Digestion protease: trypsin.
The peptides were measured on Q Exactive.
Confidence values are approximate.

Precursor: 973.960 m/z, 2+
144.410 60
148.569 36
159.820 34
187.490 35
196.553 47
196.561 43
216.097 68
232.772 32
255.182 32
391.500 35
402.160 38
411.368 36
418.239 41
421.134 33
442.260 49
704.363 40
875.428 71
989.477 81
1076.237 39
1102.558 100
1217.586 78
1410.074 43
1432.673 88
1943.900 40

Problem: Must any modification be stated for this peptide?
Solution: Negative.

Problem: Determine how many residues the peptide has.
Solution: Its length is 19 residues.

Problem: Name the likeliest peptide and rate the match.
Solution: SQGELSQDLNGNSQAAATR
Reliability: 99%

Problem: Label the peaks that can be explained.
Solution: 216.10 b2 | 402.16 b4 | 418.24 y4 | 704.36 y7 | 875.43 y9 | 989.48 y10 | 1102.56 y11 | 1217.59 y12 | 1432.67 y14

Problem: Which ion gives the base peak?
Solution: For m/z 1102.558, the assignment is y11: the last 11 residues (LNGNSQAAATR), charge 1+.

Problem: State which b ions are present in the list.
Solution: b2 and b4.

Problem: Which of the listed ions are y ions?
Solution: y4, y7, y9, y10, y11, y12 and y14.